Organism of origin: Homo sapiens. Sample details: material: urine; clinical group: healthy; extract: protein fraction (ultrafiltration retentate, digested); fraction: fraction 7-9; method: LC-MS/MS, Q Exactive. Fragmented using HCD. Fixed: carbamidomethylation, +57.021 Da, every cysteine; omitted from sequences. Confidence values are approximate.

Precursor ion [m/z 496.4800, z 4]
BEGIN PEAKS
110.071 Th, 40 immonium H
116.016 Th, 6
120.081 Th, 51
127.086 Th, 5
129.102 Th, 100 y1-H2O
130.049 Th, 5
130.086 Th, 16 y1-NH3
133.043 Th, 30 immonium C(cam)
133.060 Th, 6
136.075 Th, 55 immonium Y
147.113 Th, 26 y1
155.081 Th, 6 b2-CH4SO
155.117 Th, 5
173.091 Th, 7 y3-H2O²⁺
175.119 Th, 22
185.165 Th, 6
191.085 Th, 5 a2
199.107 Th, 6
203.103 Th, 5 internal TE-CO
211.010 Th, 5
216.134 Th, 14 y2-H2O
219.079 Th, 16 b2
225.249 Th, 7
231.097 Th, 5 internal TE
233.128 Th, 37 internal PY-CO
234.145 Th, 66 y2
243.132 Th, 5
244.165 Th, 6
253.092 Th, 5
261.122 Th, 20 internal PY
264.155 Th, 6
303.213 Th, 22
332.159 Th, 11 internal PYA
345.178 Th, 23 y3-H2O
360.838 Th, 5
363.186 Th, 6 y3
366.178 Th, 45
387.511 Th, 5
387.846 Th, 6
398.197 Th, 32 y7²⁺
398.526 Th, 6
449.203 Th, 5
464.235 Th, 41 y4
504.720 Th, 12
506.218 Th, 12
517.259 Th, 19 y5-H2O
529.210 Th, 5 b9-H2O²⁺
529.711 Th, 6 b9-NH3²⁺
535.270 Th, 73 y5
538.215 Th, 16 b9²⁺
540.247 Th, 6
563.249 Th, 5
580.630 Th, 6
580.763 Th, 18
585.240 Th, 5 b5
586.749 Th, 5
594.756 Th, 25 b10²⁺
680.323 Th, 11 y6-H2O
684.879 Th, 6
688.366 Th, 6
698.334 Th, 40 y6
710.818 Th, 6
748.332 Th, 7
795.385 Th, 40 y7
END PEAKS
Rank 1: M(+15.99)ATHQKDCSLPYATESK (99%)
Precursor mass error: +1.8 ppm; Cleavages seen: 10 of 16; Source protein: Fibulin-1 (FBLN1, P23142); Location: 43-59; Residues the ladder does not order: M1-A2, T3-Q5, K6-S9